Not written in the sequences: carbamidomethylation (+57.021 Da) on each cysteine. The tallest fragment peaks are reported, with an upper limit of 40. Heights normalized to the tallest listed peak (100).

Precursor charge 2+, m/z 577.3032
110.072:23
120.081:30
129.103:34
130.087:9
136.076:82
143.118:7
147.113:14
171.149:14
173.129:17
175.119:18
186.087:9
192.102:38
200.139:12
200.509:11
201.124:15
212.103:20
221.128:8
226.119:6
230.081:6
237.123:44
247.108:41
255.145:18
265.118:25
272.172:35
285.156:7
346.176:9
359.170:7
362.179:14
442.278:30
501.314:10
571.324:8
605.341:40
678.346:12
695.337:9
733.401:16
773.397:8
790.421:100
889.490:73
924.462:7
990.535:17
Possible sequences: {"YTVGQYGIPR": "firm"}
Chemical formula: C53H80N14O15
Monoisotopic mass: 1152.5928 Da
Mass error: -0.8 ppm
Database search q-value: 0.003
Protein's organism: Tenebrio molitor
Neutral mass: 1152.592 Da
Stretches of unproven order: G7-I8
Labelled peaks:
136.08,imm Y
173.13,TV-CO internal
175.12,y1
186.09,GQ internal
201.12,TV internal
237.12,a2
247.11,b2-H2O
255.15,y2-NH3
265.12,b2
272.17,y2
285.16,VGQ internal
346.18,b3-H2O
442.28,y4
605.34,y5
733.40,y6
773.40,y7-NH3
790.42,y7
889.49,y8
990.54,y9

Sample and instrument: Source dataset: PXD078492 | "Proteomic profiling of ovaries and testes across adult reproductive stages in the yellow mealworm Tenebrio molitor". Species of origin: Tenebrio molitor. Conditions of this sample: material: ovary; time: 1 days post-eclosion. Peptides were produced with trypsin as the protease. The peptide ions were fragmented by HCD; the mass spectrometer was Q Exactive HF.